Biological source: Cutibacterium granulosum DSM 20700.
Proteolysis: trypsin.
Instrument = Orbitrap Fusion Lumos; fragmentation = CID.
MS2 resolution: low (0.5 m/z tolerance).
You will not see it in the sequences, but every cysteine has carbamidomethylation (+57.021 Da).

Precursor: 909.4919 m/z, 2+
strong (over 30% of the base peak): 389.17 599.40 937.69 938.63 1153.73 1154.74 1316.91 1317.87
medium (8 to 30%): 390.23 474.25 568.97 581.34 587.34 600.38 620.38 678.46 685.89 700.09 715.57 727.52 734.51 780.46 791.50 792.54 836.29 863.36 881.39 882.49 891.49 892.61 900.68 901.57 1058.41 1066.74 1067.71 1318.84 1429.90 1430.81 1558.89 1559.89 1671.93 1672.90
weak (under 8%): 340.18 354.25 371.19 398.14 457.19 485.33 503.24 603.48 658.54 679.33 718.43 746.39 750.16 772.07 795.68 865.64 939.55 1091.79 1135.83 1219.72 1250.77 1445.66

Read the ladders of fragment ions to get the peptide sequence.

For the precursor at m/z 909.4919 in charge state 2+, the neutral mass is 1816.969 Da.

Series: y; read from: C-terminus; start: water plus a proton (19.018):
y? 599.40: +580.38 = a gap that this step does not resolve
y? 727.52: +128.12 = K/Q
y? 937.69: +210.17 = a gap that fits L/I + P (order open)
y? 1066.74: +129.05 = E
y? 1153.73: +86.99 = S
y? 1316.91: +163.18 = Y
y? 1429.90: +112.99 = L/I
y? 1558.89: +128.99 = E
Spacing between the final y ion and MH+: 259.09 = a gap that fits C(+57.02) + V, or K/Q + M (order open)

Starting from a proton (1.007), the b series reads from the N-terminus:
b? 389.17: +388.16 = a gap that this step does not resolve
b? 881.39: +492.22 = a gap that this step does not resolve
b? 1219.72: +338.33 = a gap that this step does not resolve
b? 1445.66: +225.94 = a gap that fits E + P, or L/I + L/I (order open)
b? 1671.93: +226.27 = a gap that fits E + P, or L/I + L/I (order open)
Between the last b ion and the whole peptide (MH+ - H2O): 128.04 = K/Q

These steps get as far as {259.09}ELYSE{210.17}(K/Q){225.94}{226.27}(K/Q), leaving the gaps open. L stands for leucine or isoleucine, which have the same mass.

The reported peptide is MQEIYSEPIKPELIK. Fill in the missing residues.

MQ accounts for the 259.09 gap (calc. 259.099).
PI accounts for the 210.17 gap (calc. 210.137).
PE accounts for the 225.94 gap (calc. 226.095).
LI accounts for the 226.27 gap (calc. 226.168).
Total: 1816.964 Da calculated, 1816.969 Da from the precursor.

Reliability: high, 99%
Matched peaks:
m/z 937.69: y8
m/z 1153.73: y10
m/z 938.63: y8 isotope
m/z 1154.74: y10 isotope
m/z 599.40: y5
m/z 389.17: b3
m/z 1316.91: y11
m/z 727.52: y6
m/z 881.39: b7
m/z 600.38: y5 isotope
m/z 1429.90: y12
m/z 900.68: prec-H2O++
m/z 715.57: y12++
m/z 1671.93: b14
m/z 1066.74: y9
m/z 581.34: y5-H2O
m/z 1672.90: b14 isotope
m/z 1430.81: y12 isotope
m/z 1558.89: y13
m/z 863.36: b7-H2O
m/z 734.51: b6-H2O
m/z 474.25: a4
m/z 390.23: b3 isotope
m/z 1219.72: b10
m/z 371.19: b3-H2O
m/z 1445.66: b12
m/z 1135.83: y10-H2O